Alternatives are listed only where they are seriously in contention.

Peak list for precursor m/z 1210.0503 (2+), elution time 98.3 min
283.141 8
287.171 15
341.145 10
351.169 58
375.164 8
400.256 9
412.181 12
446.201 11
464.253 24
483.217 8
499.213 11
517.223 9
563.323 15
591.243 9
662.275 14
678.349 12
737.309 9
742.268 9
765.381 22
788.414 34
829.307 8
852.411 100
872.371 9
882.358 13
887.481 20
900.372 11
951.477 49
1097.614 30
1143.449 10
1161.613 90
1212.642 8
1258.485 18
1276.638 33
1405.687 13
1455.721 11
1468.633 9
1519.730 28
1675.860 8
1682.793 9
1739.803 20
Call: AAASESYGYNEDPIVSSDVIGM(ox)K
Match probability: 99%
Mods: oxidation on M22
Theoretical neutral mass: 2418.0897 Da
Intensity explained: 91%
Cleavages seen: 14 of 22
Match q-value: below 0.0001
Protein's organism: [Clostridium] asparagiforme
Stretches of unproven order: A1-S6, P13-I14, G21-K23
Explained peaks: 852.411 y8, 1161.613 y11, 351.169 y3, 951.477 y9, 788.414 y8-CH4SO, 1276.638 y12, 1097.614 y11-CH4SO, 1519.730 y14, 464.253 y4, 765.381 y7, 1739.803 y16, 887.481 y9-CH4SO, 1258.485 b12, 563.323 y5, 287.171 y3-CH4SO, 662.275 b7-H2O, 882.358 b9-H2O, 1405.687 y13, 678.349 y6, 412.181 b5-H2O, 900.372 b9, 499.213 b6-H2O, 1455.721 y14-CH4SO, 1143.449 b11, 1468.633 b14, 872.371 a9, 1682.793 y15, 517.223 b6, 737.309 b8, 400.256 y4-CH4SO, 1212.642 y12-CH4SO, 283.141 b4-H2O

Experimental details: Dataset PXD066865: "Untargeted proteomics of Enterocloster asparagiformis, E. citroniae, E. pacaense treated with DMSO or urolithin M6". Recorded for this sample: material: cell lysate; treatment: vehicle (DMSO); time: 4 h. Cleaved with trypsin. The instrument in this experiment was Orbitrap Fusion.